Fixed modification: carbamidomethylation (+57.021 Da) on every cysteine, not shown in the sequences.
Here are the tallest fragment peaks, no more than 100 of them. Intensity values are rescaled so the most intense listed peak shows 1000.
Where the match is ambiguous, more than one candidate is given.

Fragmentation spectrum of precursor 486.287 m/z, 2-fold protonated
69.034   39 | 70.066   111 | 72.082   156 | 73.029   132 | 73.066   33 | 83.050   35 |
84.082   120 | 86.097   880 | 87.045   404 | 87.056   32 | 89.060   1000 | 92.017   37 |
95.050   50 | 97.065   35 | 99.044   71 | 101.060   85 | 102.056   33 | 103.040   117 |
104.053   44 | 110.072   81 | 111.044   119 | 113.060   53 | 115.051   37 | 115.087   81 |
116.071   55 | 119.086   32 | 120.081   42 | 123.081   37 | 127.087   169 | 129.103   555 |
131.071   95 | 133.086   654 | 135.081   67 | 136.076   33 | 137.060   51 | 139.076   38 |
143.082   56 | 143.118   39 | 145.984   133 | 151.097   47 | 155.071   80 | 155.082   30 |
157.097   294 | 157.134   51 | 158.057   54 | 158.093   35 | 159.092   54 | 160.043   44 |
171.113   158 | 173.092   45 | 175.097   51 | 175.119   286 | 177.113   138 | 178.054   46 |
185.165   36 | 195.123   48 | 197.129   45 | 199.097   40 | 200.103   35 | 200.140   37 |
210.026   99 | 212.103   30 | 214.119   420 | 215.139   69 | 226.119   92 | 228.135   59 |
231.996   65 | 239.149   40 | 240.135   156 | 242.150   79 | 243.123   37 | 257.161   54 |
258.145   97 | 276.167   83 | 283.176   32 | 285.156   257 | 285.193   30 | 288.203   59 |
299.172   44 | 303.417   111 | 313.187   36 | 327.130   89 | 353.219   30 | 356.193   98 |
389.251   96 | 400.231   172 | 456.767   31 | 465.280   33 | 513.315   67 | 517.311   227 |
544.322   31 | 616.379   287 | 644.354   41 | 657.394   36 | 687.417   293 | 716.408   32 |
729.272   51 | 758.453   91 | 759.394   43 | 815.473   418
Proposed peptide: [+43.0058]-LGAAVQLTR [probable]
Chemical formula: C41H74N14O13 | Calculated mass: 970.5560 Da | Explained intensity: 40% | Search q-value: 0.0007 | Protein: Phosphoribosylformylglycinamidine synthase subunit PurL (purL, A0A0S4KUH1) | Residues: 650-658 | Stretches of unproven order: none
Ion assignments:
72.08	Imm-V
86.10	Imm-L/I
129.10	a1
157.10	b1
158.09	y1-NH3
175.12	y1
200.10	internal GAA
214.12	b2
242.15	internal AAV
257.16	a3
276.17	y2
285.16	b3
299.17	internal AVQ
356.19	b4
389.25	y3
517.31	y4
616.38	y5
687.42	y6
758.45	y7
815.47	y8

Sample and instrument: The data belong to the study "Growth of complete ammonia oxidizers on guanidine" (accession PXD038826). This sample is of Candidatus Nitrospira inopinata origin. Proteolysis was carried out with trypsin. Run on Q Exactive HF, fragmented with HCD.